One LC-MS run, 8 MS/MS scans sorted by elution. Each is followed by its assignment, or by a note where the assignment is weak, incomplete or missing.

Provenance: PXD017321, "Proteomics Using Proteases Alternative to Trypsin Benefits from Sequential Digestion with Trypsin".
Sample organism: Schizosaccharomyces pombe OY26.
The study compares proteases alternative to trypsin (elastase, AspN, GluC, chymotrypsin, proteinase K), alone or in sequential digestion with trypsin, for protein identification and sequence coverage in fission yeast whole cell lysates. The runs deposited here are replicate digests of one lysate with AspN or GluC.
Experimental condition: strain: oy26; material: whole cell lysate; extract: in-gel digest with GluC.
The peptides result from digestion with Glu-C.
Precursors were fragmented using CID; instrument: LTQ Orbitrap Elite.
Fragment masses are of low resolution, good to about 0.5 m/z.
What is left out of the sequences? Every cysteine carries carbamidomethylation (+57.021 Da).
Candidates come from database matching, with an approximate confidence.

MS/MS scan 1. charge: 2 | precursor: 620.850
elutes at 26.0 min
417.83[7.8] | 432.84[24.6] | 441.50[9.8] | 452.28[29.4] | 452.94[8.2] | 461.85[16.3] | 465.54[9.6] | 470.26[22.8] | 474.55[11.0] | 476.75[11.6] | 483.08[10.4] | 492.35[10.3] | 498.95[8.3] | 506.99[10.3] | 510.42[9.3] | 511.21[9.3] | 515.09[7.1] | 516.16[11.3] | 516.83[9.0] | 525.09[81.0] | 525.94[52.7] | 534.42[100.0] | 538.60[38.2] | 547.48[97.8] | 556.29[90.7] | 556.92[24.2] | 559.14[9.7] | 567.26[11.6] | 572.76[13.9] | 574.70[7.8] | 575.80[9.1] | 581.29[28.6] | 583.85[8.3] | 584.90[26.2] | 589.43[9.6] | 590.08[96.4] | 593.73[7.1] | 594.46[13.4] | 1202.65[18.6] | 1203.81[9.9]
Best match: no confident match

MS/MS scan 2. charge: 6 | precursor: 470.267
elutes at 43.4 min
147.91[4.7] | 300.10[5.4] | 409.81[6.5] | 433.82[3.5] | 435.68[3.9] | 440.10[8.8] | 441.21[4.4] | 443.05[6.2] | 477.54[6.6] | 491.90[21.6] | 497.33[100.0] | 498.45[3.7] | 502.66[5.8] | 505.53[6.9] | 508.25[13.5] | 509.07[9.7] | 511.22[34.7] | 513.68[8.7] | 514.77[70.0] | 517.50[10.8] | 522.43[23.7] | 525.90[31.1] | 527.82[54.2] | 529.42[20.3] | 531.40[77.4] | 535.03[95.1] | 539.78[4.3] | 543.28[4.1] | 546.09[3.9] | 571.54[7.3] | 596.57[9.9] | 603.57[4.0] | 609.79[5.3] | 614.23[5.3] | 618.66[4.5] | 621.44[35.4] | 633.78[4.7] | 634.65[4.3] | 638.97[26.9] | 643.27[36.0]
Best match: FAANLQKELPKDANKLKDFKAKLGE (confidence 15%); or IVQLGSKASVPMILFPAPSNYKLTIE (confidence 10%)
Interpreted peaks (first sequence): y1 = 147.91; b9++ = 508.25; y3-H2O = 300.10; y5 or b5 = 517.50

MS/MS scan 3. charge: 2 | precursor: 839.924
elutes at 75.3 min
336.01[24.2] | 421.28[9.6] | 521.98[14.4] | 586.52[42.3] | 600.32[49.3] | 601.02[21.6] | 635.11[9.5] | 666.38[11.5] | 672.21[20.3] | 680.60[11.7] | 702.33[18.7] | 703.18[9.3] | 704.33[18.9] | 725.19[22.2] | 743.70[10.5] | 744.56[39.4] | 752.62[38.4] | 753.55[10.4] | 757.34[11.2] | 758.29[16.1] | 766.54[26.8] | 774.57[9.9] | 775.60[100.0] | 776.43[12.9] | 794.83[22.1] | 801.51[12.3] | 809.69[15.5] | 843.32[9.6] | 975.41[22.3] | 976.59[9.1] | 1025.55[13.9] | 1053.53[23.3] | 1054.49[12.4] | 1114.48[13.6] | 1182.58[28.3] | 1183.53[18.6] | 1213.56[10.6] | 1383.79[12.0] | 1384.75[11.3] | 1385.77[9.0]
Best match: MFGLVRRPLECATE (confidence 90%)
Mods: only the fixed ones | Calculated monoisotopic mass: 1677.8331 Da
Interpreted peaks: y8 = 975.41; y13++ = 774.57; b3 = 336.01; b6 = 704.33; b10++ = 600.32; b11++ = 680.60; b13++ = 766.54; y9-NH3 = 1114.48; y10-NH3 = 1213.56; b7-NH3 = 843.32; b9-NH3 = 1053.53; b10-NH3 = 1182.58; a4 = 421.28; y8 M+1 = 976.59; b9-NH3 M+1 = 1054.49; b10-NH3 M+1 = 1183.53

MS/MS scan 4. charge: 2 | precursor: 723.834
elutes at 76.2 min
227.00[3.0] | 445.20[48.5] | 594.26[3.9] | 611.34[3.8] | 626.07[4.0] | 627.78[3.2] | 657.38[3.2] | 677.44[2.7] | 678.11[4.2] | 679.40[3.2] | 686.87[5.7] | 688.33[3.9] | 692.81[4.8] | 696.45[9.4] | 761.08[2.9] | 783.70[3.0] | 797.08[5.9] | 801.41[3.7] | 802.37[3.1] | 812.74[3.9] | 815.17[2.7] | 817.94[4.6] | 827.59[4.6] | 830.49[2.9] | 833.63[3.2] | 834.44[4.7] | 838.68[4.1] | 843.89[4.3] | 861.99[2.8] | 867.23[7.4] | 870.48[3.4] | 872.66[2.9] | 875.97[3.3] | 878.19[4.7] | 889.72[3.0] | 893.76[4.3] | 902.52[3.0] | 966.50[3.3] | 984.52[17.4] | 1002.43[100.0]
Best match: SQTIDEQSIPEAE (confidence 85%)
Mods: none | Calculated monoisotopic mass: 1445.6522 Da
Interpreted peaks: y4 = 445.20; y8 = 902.52; b9 = 1002.43; b6-NH3 = 657.38; b9-H2O = 984.52

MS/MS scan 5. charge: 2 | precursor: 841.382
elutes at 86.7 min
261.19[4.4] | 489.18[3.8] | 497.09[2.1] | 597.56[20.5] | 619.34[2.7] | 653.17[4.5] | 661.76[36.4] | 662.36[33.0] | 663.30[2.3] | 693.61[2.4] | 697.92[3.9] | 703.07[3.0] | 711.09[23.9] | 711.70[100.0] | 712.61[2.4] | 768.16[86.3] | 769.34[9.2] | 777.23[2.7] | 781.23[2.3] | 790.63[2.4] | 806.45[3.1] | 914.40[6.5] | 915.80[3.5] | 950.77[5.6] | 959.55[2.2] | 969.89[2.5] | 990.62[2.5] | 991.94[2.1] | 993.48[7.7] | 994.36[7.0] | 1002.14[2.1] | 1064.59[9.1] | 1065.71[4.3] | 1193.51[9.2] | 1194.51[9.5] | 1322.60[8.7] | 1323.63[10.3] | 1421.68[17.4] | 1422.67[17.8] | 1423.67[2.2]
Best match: (ac)-STEGDHVPQAEEVIE (confidence 98%)
Mods: acetylation on the N-terminus | Calculated monoisotopic mass: 1680.7479 Da
Interpreted peaks: y2 = 261.19; y4 = 489.18; y8 = 914.40; b9 = 993.48; b10 = 1064.59; b11 = 1193.51; b11++ = 597.56; b13 = 1421.68; b13++ = 711.70; y12++ or b12++ = 661.76; y12 or b12 = 1322.60; b10 M+1 = 1065.71; b13 M+1 = 1422.67

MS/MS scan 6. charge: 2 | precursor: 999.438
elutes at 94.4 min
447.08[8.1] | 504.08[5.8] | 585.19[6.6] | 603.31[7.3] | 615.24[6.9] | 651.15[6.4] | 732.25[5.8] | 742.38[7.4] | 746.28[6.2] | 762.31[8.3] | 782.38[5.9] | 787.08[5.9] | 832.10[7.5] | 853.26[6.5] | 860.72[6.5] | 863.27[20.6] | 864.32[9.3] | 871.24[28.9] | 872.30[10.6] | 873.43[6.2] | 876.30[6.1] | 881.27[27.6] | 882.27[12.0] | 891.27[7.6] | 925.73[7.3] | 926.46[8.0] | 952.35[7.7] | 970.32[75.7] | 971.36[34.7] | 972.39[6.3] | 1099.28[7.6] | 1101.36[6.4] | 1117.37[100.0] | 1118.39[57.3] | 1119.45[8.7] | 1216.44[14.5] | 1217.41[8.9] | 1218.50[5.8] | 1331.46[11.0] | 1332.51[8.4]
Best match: none found

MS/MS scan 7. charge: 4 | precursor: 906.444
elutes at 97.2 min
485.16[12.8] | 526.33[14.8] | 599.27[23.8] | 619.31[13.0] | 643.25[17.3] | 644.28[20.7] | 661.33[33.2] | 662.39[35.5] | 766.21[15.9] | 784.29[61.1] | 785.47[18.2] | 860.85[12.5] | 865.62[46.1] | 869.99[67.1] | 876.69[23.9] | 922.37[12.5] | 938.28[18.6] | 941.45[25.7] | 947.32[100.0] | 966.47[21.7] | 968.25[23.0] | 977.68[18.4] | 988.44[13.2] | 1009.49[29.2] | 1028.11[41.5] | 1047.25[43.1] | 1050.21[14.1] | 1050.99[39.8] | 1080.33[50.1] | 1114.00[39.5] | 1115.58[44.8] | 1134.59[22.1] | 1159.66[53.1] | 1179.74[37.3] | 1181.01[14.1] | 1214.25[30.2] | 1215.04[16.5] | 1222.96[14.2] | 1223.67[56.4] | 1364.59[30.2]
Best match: DASDIPHADVIPHTTTVTVEEESPIALGQGGVTHE (confidence 90%)
Mods: none | Calculated monoisotopic mass: 3621.7435 Da
Interpreted peaks: y4 = 485.16; y8 = 784.29; y17++ = 876.69; b9 = 922.37; b11 = 1134.59; b20++ = 1050.99; b22++ = 1179.74; b23++ = 1222.96; b27+++ = 947.32; b28+++ = 966.47; b30+++ = 1028.11; b31+++ = 1047.25; b34+++ = 1159.66; y8-H2O = 766.21; b23-H2O++ = 1214.25; y6 or b6 = 599.27; y10 or y19-NH3++ = 968.25; y8 M+1 = 785.47

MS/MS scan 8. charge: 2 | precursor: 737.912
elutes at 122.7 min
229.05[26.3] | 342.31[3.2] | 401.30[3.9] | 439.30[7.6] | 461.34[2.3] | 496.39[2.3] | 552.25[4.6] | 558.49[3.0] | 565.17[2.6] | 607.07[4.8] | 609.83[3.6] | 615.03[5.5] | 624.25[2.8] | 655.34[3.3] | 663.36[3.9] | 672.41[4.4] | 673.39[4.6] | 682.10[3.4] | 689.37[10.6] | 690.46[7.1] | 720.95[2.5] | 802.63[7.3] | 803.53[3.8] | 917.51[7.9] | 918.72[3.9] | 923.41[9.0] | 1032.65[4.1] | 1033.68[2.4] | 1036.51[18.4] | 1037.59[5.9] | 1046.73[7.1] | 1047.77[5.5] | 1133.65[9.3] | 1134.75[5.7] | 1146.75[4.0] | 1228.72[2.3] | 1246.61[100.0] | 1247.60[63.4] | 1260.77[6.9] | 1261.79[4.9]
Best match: no reliable match